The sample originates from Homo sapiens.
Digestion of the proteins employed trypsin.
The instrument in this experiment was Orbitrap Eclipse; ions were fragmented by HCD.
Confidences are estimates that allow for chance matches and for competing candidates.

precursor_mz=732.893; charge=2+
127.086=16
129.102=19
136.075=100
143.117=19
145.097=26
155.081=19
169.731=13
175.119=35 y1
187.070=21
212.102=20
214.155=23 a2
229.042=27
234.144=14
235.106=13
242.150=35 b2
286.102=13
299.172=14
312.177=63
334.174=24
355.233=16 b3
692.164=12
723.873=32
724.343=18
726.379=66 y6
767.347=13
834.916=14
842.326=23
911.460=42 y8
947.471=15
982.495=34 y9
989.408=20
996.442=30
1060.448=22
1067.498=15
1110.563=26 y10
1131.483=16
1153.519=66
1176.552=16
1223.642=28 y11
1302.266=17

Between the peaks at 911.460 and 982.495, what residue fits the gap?
The gap is 71.035, which matches alanine (A), residue mass 71.037.

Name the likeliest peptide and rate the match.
{"QLLQAGQPPDLER": 0.99}

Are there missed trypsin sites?
Zero.

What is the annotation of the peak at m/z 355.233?
m/z 355.233 is labelled b3, which refers to the first 3 residues (QLL), charge 1+.

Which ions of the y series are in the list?
y1, y6, y8, y9, y10 and y11.

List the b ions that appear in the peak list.
b2 and b3.